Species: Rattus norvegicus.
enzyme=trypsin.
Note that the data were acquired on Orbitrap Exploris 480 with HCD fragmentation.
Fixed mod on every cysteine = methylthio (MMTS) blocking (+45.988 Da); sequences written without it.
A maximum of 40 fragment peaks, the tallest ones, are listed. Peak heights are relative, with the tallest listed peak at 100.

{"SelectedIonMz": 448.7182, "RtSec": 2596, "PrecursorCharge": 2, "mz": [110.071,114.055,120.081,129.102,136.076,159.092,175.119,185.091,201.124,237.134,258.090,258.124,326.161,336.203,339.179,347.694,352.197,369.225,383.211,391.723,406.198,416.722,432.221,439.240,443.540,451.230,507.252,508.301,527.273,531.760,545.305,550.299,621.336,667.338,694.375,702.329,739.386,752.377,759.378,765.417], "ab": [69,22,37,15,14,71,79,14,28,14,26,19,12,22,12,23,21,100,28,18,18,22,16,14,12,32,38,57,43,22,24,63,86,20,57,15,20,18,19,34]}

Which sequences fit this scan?
GSMAVFER 99%

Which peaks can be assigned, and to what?
mz,ion
120.081,imm. F
175.119,y1
258.090,b3-H2O
451.230,y3
550.299,y4
621.336,y5
752.377,y6

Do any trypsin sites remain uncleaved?
No, none.

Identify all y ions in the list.
y1, y3, y4, y5 and y6.

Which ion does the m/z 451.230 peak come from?
The peak at m/z 451.230 is assigned to y3, which represents the last 3 residues (FER), charge 1+.

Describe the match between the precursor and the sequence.
-0.4 ppm, based on a calculated m/z of 448.7184.